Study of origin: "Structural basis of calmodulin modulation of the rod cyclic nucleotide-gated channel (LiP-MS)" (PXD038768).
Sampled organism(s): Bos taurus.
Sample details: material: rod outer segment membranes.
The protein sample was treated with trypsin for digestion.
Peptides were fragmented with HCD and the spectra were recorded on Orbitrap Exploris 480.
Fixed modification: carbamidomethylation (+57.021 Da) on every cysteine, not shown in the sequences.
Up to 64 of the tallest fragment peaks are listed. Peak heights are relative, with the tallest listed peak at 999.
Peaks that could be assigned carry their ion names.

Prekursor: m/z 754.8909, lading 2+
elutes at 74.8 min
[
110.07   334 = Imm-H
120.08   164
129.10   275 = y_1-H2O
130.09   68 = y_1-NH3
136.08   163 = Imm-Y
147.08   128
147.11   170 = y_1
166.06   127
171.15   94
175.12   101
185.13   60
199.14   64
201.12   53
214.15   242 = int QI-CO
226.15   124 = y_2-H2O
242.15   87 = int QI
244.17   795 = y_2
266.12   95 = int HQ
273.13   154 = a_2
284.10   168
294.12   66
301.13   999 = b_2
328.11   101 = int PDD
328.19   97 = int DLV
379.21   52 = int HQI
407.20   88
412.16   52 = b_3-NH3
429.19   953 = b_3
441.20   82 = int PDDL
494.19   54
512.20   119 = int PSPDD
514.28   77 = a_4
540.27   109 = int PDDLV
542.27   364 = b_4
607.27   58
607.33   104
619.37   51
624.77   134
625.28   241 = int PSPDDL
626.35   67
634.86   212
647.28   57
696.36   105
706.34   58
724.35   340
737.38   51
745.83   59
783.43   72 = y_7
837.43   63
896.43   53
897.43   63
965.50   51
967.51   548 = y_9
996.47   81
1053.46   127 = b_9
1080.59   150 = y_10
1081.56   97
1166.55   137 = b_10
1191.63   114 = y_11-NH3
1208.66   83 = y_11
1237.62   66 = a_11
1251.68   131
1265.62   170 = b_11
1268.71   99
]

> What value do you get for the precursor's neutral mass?
Using (m/z − 1.00728) × 2, the mass is 1507.767 Da.

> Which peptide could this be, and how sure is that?
YHQIPSPDDLVPK
Estimated confidence: almost certain, 99%
Also possible: none

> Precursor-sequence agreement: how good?
Expected m/z 754.8908; deviation +0.1 ppm.

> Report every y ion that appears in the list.
y1, y2, y7, y9, y10 and y11.

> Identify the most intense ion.
The signal at m/z 301.13 corresponds to b_2, namely the first 2 residues (YH), charge 1+.

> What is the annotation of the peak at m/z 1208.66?
m/z 1208.66: y_11, the last 11 residues (QIPSPDDLVPK), charge 1+.